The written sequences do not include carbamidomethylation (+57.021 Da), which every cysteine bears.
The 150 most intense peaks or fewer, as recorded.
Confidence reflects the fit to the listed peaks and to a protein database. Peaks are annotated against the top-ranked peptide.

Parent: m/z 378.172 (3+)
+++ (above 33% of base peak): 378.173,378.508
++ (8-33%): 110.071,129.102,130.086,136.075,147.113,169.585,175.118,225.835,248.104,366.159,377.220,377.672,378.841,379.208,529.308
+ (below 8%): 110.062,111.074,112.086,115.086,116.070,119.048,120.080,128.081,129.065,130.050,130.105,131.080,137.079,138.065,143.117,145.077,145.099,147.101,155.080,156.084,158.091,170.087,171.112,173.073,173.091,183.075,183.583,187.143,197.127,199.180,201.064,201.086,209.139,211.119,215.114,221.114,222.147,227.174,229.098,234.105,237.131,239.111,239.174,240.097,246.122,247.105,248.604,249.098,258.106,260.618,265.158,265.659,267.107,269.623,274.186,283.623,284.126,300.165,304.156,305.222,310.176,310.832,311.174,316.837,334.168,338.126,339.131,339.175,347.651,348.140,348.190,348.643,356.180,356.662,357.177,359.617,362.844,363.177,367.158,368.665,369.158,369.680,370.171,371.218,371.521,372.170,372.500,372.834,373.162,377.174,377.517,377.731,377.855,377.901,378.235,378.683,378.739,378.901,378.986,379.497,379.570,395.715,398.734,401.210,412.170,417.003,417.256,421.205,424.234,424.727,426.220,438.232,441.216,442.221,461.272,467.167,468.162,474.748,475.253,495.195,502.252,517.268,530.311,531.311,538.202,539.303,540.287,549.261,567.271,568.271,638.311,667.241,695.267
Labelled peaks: 147.11 y1, 310.18 y2, 438.23 y3, 567.27 y4, 638.31 y5, 247.11 b2, 495.20 b4, 248.10 b4++, 283.62 b5++, 695.27 b6, 348.14 b6++, 412.17 b7++, 129.10 y1-H2O, 130.09 y1-NH3, 421.21 y3-NH3, 549.26 y4-H2O, 229.10 b2-H2O, 366.16 b3-H2O, 183.58 b3-H2O++, 356.18 a3, 372.17 precursor-H2O+++, 378.17 precursor+++, 110.07 immonium H, 136.08 immonium Y, 111.07 immonium H iso1, 130.11 y1-H2O iso1, 137.08 immonium Y iso1, 248.60 b4++ iso1, 284.13 b5++ iso1, 348.64 b6++ iso1, 367.16 b3-H2O iso1, 372.50 precursor-H2O+++ iso1, 372.83 precursor-H2O+++ iso2, 378.51 precursor+++ iso1, 378.84 precursor+++ iso2, 568.27 y4 iso1
Best match: M[+15.9949]VHE[-18.0106]AEQYK
Conf.: moderate
Close rivals: none found
Precursor neutral mass: 1131.494 Da

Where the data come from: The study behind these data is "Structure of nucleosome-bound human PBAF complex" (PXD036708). Sample from Homo sapiens. Experimental condition: strain: Expi293F; material: purified recombinant PBAF complex bound to acetylated nucleosome; treatment: DSS cross-linking with ADP-BeF3. The proteins had been digested by trypsin. Acquisition: HCD on Q Exactive.